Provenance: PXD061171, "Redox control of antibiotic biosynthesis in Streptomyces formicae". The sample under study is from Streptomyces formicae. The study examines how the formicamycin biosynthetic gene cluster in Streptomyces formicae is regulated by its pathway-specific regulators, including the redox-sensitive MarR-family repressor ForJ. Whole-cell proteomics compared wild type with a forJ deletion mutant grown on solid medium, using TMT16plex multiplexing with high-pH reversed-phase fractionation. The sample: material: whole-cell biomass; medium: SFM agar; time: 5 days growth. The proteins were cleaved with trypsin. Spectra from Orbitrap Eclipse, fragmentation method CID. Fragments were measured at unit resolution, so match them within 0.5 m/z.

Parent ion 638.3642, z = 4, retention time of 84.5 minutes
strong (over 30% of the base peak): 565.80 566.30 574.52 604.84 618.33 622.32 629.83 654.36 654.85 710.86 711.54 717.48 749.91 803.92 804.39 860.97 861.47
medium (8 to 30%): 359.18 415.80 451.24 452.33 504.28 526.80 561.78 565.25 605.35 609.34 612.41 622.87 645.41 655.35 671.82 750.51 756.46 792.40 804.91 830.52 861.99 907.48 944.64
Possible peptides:
  [TMTpro]-QGQVINWIVRPIDM[Oxidation]EK[TMTpro] (prob. 99%)
Precursor error: -0.3 ppm
Share of listed intensity explained: 45%
Backbone bonds with an ion: 9 of 15
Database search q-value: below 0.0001
Protein match: Uncharacterized protein (KY5_6403c, A0A291QI82)
Residues: 66-81
Species: Streptomyces formicae
Observed mass: 2549.428 Da
What each peak is:
654.36: y8(2+)
710.86: y9(2+)
618.33: b3
861.47: y11(2+)
717.48: b4
622.32: b8(2+)
804.39: y10(2+)
604.84: y7(2+)
749.91: b10(2+)
574.52: y11(3+)
526.80: y6(2+)
830.52: b5
451.24: y1
944.64: b6
645.41: y13(3+) or y8-18(2+)
671.82: b9(2+)